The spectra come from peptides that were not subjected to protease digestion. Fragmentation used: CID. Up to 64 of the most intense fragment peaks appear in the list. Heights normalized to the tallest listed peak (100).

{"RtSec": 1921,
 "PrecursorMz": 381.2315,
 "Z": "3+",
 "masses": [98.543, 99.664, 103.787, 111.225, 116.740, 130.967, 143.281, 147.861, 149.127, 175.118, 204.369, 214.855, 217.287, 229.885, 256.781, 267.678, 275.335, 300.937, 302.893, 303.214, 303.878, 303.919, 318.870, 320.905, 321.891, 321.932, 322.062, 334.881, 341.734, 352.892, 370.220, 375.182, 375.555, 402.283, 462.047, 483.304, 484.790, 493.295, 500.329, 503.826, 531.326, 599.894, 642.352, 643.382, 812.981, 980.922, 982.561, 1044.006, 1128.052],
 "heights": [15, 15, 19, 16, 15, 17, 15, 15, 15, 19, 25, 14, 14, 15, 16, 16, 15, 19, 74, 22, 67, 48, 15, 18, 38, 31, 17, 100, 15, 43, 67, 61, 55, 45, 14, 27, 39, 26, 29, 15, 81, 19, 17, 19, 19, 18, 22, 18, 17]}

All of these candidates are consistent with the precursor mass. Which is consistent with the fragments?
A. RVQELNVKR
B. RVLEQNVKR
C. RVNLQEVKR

C (RVNLQEVKR). b and y ions with a match: 4 for A, 4 for B and 7 for C.

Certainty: very high, 99%
Assigned peaks:
- y1+, 175.118
- y2+, 303.214
- y3+, 402.283
- y4+, 531.326
- y8++, 493.295
- b3+, 370.220
- b4+, 483.304
- y5-NH3+, 642.352
- precursor-NH3+++, 375.555